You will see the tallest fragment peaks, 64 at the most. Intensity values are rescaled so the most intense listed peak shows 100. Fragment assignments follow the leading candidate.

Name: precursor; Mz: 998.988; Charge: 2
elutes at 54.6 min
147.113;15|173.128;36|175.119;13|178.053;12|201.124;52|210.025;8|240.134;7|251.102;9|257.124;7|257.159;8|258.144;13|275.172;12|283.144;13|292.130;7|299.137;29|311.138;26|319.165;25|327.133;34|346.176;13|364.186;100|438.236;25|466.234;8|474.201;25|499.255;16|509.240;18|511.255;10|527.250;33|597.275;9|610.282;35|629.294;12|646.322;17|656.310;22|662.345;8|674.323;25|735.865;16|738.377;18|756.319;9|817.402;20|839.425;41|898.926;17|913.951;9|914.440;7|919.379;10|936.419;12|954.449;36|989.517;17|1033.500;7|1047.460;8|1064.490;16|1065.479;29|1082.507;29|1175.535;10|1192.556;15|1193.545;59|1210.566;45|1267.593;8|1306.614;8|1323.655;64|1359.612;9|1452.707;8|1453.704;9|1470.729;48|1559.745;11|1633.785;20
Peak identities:
ion	m/z
y1	147.11
a2	173.13
b2	201.12
internal-QQ	257.12
y2-H2O	257.16
y2-NH3	258.14
y2	275.17
internal-YF-CO	283.14
internal-YQ	292.13
internal-YY-CO	299.14
internal-YF	311.14
internal-YY	327.13
b3-H2O	346.18
b3	364.19
y3	438.24
internal-YYF	474.20
a4	499.26
b4-H2O	509.24
b4	527.25
y10-NH3(2+)	597.28
y5	610.28
a5	646.32
b5-H2O	656.31
b5	674.32
y12(2+)	735.87
y6	738.38
y13(2+)	817.40
y7	839.43
y14(2+)	898.93
y8	954.45
y9-NH3	1065.48
y9	1082.51
y10-H2O	1192.56
y10-NH3	1193.55
y10	1210.57
y11	1323.66
y12-H2O	1452.71
y12-NH3	1453.70
y12	1470.73
b13	1559.75
y13	1633.79
Candidate peptides:
1. SLYYFIQQDTKGDYQK (almost certain, 99%)
Mods: none
Molecular formula: C92H133N21O29
Intensity explained: 82%
Bond coverage: 13 of 15
Neutral mass: 1995.961 Da
Order not shown by the fragments: S1-L2, G12-D13

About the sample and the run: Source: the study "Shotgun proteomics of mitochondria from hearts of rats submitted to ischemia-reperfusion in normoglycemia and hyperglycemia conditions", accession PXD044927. Species sampled: Rattus norvegicus. The sample: material: cardiac mitochondria; treatment: ex vivo ischemia-reperfusion; medium: hyperglycemic Krebs-Henseleit buffer. Proteins were cut into peptides with trypsin. Instrument used: Q Exactive HF.